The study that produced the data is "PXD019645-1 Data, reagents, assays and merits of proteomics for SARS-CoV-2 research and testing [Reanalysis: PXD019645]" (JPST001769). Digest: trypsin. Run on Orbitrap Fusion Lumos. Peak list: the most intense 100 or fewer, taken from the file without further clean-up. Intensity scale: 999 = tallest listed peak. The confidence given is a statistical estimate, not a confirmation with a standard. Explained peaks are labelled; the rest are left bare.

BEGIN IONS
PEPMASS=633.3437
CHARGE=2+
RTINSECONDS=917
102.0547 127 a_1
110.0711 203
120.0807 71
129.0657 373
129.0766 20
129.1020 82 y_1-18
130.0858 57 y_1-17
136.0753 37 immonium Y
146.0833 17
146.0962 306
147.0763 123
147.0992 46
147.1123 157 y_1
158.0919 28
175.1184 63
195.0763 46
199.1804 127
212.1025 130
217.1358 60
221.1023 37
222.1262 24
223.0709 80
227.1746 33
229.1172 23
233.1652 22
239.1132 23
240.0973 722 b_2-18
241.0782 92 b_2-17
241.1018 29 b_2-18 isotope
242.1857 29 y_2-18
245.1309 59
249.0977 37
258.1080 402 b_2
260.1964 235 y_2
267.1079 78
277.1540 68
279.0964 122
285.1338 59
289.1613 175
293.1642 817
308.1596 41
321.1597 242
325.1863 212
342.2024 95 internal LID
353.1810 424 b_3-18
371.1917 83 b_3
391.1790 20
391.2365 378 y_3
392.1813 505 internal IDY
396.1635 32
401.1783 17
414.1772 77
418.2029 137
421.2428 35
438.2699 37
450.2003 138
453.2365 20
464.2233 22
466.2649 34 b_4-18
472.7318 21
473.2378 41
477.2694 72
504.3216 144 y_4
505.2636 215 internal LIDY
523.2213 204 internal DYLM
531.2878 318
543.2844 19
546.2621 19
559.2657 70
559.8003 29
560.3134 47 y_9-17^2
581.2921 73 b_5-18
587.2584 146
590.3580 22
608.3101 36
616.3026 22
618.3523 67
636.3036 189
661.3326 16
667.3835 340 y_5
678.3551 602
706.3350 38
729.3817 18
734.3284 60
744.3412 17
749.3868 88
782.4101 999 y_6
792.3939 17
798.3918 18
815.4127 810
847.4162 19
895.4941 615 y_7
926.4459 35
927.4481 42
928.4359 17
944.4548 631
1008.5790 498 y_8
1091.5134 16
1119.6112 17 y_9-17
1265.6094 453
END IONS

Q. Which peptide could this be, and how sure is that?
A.
  EQLIDYLMLK - confident

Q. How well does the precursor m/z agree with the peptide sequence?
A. The expected m/z is 633.3441, making the error -0.7 ppm.

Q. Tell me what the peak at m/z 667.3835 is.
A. The peak at m/z 667.3835 is the ion y_5, which here means the last 5 residues (YLMLK), charge 1+.

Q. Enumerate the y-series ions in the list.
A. y1, y2, y3, y4, y5, y6, y7 and y8.

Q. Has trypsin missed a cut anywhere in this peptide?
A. Zero.